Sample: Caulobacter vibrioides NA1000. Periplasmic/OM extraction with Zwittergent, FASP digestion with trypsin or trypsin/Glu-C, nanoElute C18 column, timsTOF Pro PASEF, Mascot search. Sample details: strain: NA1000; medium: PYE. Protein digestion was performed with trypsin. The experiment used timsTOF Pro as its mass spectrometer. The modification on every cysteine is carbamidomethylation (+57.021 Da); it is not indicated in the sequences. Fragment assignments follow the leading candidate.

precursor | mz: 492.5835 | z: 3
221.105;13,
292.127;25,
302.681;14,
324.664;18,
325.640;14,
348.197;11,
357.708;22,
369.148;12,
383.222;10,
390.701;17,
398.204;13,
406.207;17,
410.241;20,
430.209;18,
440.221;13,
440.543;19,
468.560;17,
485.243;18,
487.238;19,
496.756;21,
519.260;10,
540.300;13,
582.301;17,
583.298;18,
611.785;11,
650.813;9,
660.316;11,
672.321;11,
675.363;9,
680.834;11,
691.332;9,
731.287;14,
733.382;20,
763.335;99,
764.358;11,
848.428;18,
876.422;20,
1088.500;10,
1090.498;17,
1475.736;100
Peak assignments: [(485.243, "b4"), (324.664, "b5(2+) +Y"), (763.335, "b6 +D"), (876.422, "b7 +L"), (487.238, "b8(2+) +P"), (1088.500, "b9 +D"), (582.301, "y5-H2O"), (583.298, "y5-NH3"), (348.197, "y6-H2O(2+)"), (406.207, "y7-NH3(2+)"), (430.209, "b7-NH3(2+)"), (848.428, "a7"), (1475.736, "prec")]
Possible peptides:
#1 VRDNYDLPDGRR, probability 99%
Elemental formula: C61H98N22O21 | Calculated mass: 1474.7277 Da | Mass error: +0.7 ppm | Intensity explained: 50% | Backbone bonds with an ion: 6 of 11 | Protein match: Putative phosphoribosylaminoimidazole-succinocarboxamide synthase 2 (purC2, Q9A3G2) | Organism: Caulobacter vibrioides